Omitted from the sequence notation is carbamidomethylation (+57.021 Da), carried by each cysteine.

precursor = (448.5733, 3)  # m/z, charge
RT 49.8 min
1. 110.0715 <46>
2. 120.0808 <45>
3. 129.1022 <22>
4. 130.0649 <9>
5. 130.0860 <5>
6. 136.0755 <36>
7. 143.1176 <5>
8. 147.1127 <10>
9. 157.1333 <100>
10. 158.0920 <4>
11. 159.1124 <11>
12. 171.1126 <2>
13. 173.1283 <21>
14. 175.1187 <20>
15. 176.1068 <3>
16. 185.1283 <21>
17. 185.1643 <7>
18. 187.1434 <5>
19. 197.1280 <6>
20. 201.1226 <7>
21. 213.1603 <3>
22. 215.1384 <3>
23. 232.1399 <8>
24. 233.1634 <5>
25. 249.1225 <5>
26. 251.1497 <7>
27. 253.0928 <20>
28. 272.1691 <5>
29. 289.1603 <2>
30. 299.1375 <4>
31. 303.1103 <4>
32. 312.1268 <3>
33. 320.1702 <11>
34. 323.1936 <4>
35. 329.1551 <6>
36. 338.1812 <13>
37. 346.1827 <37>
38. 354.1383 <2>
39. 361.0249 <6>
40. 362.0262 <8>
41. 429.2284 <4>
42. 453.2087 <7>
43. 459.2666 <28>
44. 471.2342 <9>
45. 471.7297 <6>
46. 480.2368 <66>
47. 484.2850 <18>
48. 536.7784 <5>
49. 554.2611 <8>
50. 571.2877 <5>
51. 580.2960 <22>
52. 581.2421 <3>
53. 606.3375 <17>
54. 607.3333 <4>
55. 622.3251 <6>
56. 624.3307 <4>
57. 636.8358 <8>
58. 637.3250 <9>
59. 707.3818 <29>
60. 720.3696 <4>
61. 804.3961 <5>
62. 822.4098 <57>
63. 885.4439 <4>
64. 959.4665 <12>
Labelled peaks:
- a2, 157.1333
- y8^2, 480.2368
- y7, 822.4098
- imm H, 110.0715
- imm F, 120.0808
- y3, 346.1827
- y6, 707.3818
- y4, 459.2666
- y10^2, 580.2960
- b2, 185.1283
- internal LS-CO, 173.1283
- internal HD, 253.0928
- y1, 175.1187
- y5, 606.3375
- internal SLH, 338.1812
- y8, 959.4665
- internal SLH-H2O, 320.1702
- y8-H2O^2, 471.2342
- b6, 637.3250
- y2, 232.1399
- y11^2, 636.8358
- internal LS, 201.1226
- internal SLHD, 453.2087
- internal LH, 251.1497
- y3-NH3, 329.1551
- internal TF, 249.1225
- y10-H2O^2, 571.2877
- y9^2, 536.7784
- y7-H2O, 804.3961
- y1-NH3, 158.0920
- b8, 885.4439
- b7-H2O, 720.3696
- internal HDT, 354.1383
Peptide matches:
* ALSLHDTFINGR (confident, 99%)
Modifications: none
Mass error: -0.9 ppm
Explained intensity: 75%
Cleavages seen: 11 of 11
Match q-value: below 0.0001
Measured neutral mass: 1342.698 Da
Order taken from the database: none

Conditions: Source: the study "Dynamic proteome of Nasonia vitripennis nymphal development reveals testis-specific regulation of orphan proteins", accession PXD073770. The sample analysed here came from Nasonia vitripennis. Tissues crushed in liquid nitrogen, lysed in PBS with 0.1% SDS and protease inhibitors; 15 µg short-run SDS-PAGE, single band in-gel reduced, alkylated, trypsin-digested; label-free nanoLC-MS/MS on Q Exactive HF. Enzyme: trypsin. Instrument: Q Exactive HF.